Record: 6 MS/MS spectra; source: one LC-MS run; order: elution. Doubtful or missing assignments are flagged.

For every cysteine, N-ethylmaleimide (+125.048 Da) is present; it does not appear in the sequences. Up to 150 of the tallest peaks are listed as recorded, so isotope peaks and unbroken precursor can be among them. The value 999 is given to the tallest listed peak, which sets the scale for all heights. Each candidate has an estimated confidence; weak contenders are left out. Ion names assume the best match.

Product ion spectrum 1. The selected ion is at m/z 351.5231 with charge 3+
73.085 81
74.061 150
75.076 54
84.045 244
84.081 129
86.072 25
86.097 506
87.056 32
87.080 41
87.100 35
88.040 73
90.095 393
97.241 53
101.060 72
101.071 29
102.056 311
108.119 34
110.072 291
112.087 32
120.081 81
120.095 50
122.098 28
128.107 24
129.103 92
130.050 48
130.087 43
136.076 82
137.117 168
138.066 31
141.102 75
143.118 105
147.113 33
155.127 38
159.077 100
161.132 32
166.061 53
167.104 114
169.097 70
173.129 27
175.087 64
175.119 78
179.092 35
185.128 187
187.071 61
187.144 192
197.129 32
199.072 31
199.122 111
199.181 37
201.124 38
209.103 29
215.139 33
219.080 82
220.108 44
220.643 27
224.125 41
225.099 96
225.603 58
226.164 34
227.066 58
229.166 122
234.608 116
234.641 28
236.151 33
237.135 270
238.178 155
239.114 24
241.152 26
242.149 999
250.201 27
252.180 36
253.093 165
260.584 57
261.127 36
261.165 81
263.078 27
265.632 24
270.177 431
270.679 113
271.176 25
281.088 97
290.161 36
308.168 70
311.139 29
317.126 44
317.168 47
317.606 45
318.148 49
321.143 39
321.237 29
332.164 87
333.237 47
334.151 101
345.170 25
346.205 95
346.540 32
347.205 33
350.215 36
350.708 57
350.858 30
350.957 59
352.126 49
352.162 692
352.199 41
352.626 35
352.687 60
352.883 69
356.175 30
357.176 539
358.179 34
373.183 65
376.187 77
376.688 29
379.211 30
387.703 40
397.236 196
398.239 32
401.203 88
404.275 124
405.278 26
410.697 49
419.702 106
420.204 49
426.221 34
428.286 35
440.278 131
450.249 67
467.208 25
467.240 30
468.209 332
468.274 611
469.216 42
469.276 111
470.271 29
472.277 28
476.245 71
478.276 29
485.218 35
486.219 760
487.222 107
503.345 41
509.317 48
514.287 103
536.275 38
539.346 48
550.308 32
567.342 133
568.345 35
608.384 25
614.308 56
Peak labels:
185.128 y1
242.149 y2
357.176 y3
179.092 y3^2
486.219 y4
250.201 b2
397.236 b3
199.122 b3^2
468.274 b4
234.641 b4^2
567.342 b5
468.209 y4-H2O
234.608 y4-H2O^2
333.237 b3-CH4SO
404.275 b4-CH4SO
503.345 b5-CH4SO
440.278 a4
539.346 a5
318.148 int. M[+15.9949]AV
332.164 int. LM[+15.9949]A
84.045 immonium E-H2O
86.097 immonium L/I
88.040 immonium D
102.056 immonium E
87.100 immonium L/I isotope
358.179 y3 isotope
398.239 b3 isotope
405.278 b4-CH4SO isotope
469.216 y4-H2O isotope
469.276 b4 isotope
487.222 y4 isotope
568.345 b5 isotope
Interpretation: K[+8.0142]LM[+15.9949]AVEDGR[+10.0083], probability 99%

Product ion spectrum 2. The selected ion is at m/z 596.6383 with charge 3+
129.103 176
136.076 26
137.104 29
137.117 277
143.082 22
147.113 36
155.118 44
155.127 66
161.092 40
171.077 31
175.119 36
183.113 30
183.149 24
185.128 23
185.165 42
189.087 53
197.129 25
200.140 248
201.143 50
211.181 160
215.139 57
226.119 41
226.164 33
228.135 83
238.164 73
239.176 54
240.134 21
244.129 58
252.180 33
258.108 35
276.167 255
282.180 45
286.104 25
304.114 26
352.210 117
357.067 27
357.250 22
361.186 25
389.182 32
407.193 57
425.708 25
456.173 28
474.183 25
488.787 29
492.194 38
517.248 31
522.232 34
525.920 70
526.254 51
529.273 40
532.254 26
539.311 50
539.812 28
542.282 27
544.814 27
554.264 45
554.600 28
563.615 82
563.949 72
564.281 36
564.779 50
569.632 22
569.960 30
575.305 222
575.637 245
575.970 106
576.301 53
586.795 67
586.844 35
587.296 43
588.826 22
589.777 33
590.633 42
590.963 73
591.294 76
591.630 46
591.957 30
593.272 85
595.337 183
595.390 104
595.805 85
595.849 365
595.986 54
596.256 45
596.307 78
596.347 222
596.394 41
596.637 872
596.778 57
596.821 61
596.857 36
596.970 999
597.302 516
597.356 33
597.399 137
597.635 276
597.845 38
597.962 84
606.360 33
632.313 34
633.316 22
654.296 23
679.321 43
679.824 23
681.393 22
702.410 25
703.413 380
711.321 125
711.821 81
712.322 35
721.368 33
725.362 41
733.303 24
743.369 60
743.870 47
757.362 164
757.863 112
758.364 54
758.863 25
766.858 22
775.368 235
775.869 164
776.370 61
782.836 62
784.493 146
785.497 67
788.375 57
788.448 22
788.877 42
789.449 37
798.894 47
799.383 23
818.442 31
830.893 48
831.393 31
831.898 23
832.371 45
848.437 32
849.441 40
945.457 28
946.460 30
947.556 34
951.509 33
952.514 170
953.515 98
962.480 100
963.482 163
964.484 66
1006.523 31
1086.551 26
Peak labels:
175.119 y1
522.232 y4
593.272 y5
721.368 y6
361.186 y6^2
425.708 y7^2
554.264 y9^2
589.777 y10^2
654.296 y11^2
711.321 y12^2
775.368 y13^2
517.248 y13^3
239.176 b2
681.393 b6
529.273 y5-CH4SO
679.321 y12-CH4SO^2
743.369 y13-CH4SO^2
766.858 y13-NH3^2
211.181 a2
575.305 parent-CH4SO^3
590.633 parent-H2O^3
590.963 parent-NH3^3
596.637 parent^3
575.637 parent-CH4SO^3 isotope
575.970 parent-CH4SO^3 2nd isotope
576.301 parent-CH4SO^3 3rd isotope
591.294 parent-NH3^3 isotope
591.630 parent-NH3^3 2nd isotope
679.824 y12-CH4SO^2 isotope
711.821 y12^2 isotope
712.322 y12^2 2nd isotope
743.870 y13-CH4SO^2 isotope
775.869 y13^2 isotope
776.370 y13^2 2nd isotope
Interpretation: [+26.0157]-VLKNEAQEEKAEM[+15.9949]AR, probability 75%

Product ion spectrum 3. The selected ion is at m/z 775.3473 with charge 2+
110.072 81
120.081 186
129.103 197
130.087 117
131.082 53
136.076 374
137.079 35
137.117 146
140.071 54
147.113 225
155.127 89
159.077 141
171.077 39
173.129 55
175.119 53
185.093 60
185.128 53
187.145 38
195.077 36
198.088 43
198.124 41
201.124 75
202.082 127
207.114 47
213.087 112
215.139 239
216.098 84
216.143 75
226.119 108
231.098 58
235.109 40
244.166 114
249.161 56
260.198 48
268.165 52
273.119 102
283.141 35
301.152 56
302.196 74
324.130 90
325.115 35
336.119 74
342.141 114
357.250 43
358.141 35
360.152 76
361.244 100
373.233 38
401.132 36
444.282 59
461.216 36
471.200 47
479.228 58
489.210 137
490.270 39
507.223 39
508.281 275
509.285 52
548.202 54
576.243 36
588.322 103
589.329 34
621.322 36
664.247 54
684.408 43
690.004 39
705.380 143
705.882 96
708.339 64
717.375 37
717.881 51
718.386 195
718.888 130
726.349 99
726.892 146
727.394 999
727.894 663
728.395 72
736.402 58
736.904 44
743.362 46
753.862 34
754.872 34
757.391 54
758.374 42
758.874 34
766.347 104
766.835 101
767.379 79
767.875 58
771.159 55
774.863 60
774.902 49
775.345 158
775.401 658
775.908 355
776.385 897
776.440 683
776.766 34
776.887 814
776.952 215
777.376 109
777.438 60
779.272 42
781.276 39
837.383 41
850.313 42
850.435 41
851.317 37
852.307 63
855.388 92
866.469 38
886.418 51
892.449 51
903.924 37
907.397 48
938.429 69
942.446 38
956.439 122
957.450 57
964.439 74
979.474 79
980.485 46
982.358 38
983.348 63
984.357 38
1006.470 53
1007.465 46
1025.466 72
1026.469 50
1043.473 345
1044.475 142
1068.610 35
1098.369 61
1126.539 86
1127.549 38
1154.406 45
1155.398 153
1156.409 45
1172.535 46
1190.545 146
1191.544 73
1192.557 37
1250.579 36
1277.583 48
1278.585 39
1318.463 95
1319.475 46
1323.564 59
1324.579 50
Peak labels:
147.113 y1
260.198 y2
361.244 y3
508.281 y4
726.349 y5
855.388 y6
956.439 y7
1043.473 y8
1190.545 y9
1277.583 y10
159.077 b2
216.098 b3
273.119 b4
360.152 b5
507.223 b6
129.103 y1-H2O
130.087 y1-NH3
444.282 y4-CH4SO
490.270 y4-H2O
708.339 y5-H2O
837.383 y6-H2O
892.449 y7-CH4SO
938.429 y7-H2O
979.474 y8-CH4SO
1025.466 y8-H2O
1126.539 y9-CH4SO
1172.535 y9-H2O
198.088 b3-H2O
342.141 b5-H2O
489.210 b6-H2O
576.243 b7-H2O
131.082 a2
479.228 a6
766.347 parent-H2O^2
766.835 parent-NH3^2
775.345 parent^2
202.082 int. GGS
120.081 immonium F
509.285 y4 isotope
957.450 y7 isotope
980.485 y8-CH4SO isotope
1026.469 y8-H2O isotope
1044.475 y8 isotope
1127.549 y9-CH4SO isotope
1191.544 y9 isotope
1192.557 y9 2nd isotope
1278.585 y10 isotope
Interpretation: TGGGSFSTEW[+31.9898]M[+15.9949]TLK, probability 90%

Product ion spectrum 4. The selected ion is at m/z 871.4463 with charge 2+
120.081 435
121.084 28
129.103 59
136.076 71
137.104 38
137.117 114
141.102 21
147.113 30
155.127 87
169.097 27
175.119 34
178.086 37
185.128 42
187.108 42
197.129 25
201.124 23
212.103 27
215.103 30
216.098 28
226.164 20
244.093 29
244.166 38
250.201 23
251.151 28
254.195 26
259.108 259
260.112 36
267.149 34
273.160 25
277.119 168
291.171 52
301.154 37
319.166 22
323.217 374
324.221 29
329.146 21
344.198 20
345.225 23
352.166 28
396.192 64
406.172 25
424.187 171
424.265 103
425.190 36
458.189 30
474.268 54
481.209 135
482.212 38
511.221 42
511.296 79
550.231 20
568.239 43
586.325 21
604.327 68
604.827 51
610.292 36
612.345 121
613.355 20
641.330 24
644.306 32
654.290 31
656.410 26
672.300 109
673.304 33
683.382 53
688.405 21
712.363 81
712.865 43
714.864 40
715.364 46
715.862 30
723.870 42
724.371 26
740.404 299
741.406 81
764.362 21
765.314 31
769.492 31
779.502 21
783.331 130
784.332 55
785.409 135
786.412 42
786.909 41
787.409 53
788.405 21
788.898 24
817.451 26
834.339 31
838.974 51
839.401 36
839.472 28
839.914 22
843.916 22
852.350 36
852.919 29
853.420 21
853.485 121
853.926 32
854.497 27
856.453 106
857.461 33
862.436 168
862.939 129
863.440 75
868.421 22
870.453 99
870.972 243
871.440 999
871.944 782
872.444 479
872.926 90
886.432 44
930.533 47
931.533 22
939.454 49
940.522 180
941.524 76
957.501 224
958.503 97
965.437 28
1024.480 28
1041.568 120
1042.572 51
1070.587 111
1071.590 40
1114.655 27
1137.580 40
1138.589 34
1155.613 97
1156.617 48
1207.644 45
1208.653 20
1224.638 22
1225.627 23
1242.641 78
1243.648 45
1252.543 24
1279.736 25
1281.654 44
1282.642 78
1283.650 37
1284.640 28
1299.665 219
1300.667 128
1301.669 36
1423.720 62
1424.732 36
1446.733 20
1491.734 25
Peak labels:
175.119 y1
345.225 y3
474.268 y4
785.409 y7
856.453 y8
957.501 y9
1070.587 y10
1207.644 y11
604.327 y11^2
1423.720 y13
712.363 y13^2
319.166 b2
672.300 b5
886.432 b7
301.154 b2-H2O
654.290 b5-H2O
868.421 b7-H2O
939.454 b8-H2O
178.086 a1
291.171 a2
644.306 a5
862.436 parent-H2O^2
871.440 parent^2
136.076 immonium Y
604.827 y11^2 isotope
673.304 b5 isotope
712.865 y13^2 isotope
786.412 y7 isotope
857.461 y8 isotope
862.939 parent-H2O^2 isotope
863.440 parent-H2O^2 2nd isotope
871.944 parent^2 isotope
872.444 parent^2 2nd isotope
958.503 y9 isotope
1071.590 y10 isotope
1208.653 y11 isotope
1424.732 y13 isotope
Interpretation: [+42.0106]-YISEHLTAPVDELGR, probability 75%

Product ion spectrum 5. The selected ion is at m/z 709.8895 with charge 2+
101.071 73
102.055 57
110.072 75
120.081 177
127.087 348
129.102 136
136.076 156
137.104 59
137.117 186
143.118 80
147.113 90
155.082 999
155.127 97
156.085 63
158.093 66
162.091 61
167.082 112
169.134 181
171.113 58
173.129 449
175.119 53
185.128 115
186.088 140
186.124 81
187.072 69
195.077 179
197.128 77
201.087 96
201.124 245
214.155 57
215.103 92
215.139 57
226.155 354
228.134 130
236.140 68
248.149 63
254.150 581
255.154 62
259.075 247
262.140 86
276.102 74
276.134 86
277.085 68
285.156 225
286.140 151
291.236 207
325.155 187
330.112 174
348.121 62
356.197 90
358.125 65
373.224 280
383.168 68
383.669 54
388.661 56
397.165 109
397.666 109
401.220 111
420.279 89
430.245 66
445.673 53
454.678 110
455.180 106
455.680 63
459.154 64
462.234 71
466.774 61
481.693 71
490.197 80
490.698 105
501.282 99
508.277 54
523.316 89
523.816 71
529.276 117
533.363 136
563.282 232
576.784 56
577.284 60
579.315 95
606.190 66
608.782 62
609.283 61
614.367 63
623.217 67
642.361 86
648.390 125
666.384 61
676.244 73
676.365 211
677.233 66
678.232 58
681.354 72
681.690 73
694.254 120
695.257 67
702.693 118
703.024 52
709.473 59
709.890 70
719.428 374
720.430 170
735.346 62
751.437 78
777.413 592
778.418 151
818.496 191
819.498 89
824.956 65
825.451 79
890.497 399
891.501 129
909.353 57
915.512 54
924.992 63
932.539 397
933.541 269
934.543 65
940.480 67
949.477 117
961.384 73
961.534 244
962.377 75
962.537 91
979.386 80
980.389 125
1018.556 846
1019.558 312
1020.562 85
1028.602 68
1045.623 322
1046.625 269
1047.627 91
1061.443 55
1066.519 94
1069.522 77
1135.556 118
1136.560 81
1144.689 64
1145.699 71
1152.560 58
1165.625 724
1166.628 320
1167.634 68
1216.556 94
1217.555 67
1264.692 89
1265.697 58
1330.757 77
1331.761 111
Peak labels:
185.128 y1
462.234 y3
563.282 y4
676.365 y5
777.413 y6
890.497 y7
961.534 y8
1018.556 y9
1165.625 y10
1264.692 y11
155.082 b2
254.150 b3
401.220 b4
529.276 b6
642.361 b7
236.140 b3-H2O
127.087 a2
226.155 a3
373.224 a4
501.282 a6
614.367 a7
709.890 parent^2
169.134 int. PV-CO
197.128 int. PV
215.139 int. LT
276.134 int. FGA
120.081 immonium F
136.076 immonium Y
156.085 b2 isotope
255.154 b3 isotope
778.418 y6 isotope
891.501 y7 isotope
962.537 y8 isotope
1019.558 y9 isotope
1020.562 y9 2nd isotope
1166.628 y10 isotope
1167.634 y10 2nd isotope
1265.697 y11 isotope
Interpretation: GPVFGALTITNYR[+10.0083], probability 99%

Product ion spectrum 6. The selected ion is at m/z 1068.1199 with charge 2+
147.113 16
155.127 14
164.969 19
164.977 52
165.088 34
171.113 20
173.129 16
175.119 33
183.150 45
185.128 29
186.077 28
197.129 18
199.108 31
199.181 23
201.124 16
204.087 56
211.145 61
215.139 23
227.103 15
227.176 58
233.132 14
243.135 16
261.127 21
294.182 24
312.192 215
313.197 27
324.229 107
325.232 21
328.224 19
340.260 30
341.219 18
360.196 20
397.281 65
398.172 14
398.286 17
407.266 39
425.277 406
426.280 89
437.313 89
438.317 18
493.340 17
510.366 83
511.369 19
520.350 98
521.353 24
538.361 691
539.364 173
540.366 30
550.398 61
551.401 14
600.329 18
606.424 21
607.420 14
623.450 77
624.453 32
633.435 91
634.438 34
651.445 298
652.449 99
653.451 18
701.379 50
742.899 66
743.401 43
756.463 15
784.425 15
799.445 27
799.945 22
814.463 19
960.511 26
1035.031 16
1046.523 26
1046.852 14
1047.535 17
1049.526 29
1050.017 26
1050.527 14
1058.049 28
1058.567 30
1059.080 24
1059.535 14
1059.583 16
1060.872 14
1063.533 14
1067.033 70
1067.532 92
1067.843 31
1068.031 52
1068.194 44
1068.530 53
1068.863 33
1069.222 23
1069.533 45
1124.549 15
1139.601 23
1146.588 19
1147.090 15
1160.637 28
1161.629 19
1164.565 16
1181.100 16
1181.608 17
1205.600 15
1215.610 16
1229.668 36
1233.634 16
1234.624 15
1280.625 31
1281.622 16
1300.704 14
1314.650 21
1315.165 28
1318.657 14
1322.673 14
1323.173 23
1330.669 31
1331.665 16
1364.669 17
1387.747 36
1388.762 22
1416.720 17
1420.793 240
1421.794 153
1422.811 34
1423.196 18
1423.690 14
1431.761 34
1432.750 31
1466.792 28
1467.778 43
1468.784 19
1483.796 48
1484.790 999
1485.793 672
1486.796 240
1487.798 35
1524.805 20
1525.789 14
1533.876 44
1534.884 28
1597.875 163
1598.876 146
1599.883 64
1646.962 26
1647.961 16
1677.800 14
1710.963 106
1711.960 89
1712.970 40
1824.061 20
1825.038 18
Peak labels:
155.127 y1
600.329 y5
701.379 y6
814.463 y7
1229.668 y11
1300.704 y12
1387.747 y13
1484.790 y14
742.899 y14^2
1597.875 y15
799.445 y15^2
1710.963 y16
199.108 b2
312.192 b3
425.277 b4
538.361 b5
651.445 b6
1420.793 y14-CH4SO
1466.792 y14-H2O
1533.876 y15-CH4SO
1646.962 y16-CH4SO
294.182 b3-H2O
407.266 b4-H2O
520.350 b5-H2O
633.435 b6-H2O
171.113 a2
397.281 a4
510.366 a5
623.450 a6
173.129 int. SL-CO
183.150 int. PI-CO
197.129 int. IT-H2O
199.181 int. II-CO
201.124 int. SL
211.145 int. PI
215.139 int. IT
227.176 int. II
233.132 int. M[+15.9949]L-CO
261.127 int. M[+15.9949]L
324.229 int. PII
328.224 int. LIT
340.260 int. III
437.313 int. PIII
550.398 int. PIIII
313.197 b3 isotope
325.232 int. PII isotope
398.286 a4 isotope
426.280 b4 isotope
438.317 int. PIII isotope
511.369 a5 isotope
521.353 b5-H2O isotope
539.364 b5 isotope
540.366 b5 2nd isotope
551.401 int. PIIII isotope
624.453 a6 isotope
634.438 b6-H2O isotope
652.449 b6 isotope
653.451 b6 2nd isotope
743.401 y14^2 isotope
799.945 y15^2 isotope
1388.762 y13 isotope
1421.794 y14-CH4SO isotope
1485.793 y14 isotope
1486.796 y14 2nd isotope
1487.798 y14 3rd isotope
1534.884 y15-CH4SO isotope
1598.876 y15 isotope
1599.883 y15 2nd isotope
1647.961 y16-CH4SO isotope
1711.960 y16 isotope
1712.970 y16 2nd isotope
Interpretation: TPIIIIPSANTSLITM[+15.9949]LNAK[+8.0142], probability 99%

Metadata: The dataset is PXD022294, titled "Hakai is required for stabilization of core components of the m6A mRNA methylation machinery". The sample under study is from Drosophila melanogaster. Conditions of this sample: strain: S2R+; material: cells; silac mix: Hakai knockdown (heavy) vs lacZ control knockdown (light), forward. Proteolysis was carried out with trypsin. The instrument in this experiment was Q Exactive Plus; ions were fragmented by HCD.